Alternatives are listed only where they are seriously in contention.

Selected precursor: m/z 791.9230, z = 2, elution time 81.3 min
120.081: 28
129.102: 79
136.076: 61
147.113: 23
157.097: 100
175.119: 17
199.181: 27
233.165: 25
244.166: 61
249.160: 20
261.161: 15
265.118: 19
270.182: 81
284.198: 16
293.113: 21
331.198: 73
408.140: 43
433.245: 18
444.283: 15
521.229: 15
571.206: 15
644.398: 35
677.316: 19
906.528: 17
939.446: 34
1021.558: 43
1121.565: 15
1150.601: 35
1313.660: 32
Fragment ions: [(147.113, "y1 +K"), (244.166, "y2 +P"), (331.198, "y3 +S"), (444.283, "y4 +L"), (644.398, "y6 +SI"), (906.528, "y8 +YV"), (1021.558, "y9 +D"), (1150.601, "y10 +E"), (1313.660, "y11 +Y"), (157.097, "b1 +(+43.01)-L"), (270.182, "b2 +I"), (433.245, "b3 +Y"), (677.316, "b5 +ED"), (939.446, "b7 +YV"), (129.102, "a1"), (265.118, "int YE-CO"), (293.113, "int YE"), (408.140, "int YED"), (571.206, "int YEDY"), (136.076, "imm Y")]
Peptide call: (+43.01)-LIYEDYVSILSPK (near certain)
Molecular formula: C74H115N15O23; Calculated monoisotopic mass: 1581.8290 Da; Precursor error: +1.5 ppm; Bond coverage: 10 of 12; Protein: Regulator of G-protein signaling 19 (RGS19, P49795); Location: 141-153; Measured neutral mass: 1581.831 Da; Order not shown by the fragments: Y6-V7, S8-I9

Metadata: Origin (species): Homo sapiens. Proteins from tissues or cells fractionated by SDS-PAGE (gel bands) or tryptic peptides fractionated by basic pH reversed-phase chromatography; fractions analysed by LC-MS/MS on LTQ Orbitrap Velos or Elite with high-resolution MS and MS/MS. Sample details: clinical group: histologically normal; time: adult; material: monocytes; extract: basic reversed-phase peptide fractionation; method: basic reversed-phase fractionation, LTQ Orbitrap Elite; fraction: 02. The proteins were cleaved with trypsin. The method of fragmentation was HCD.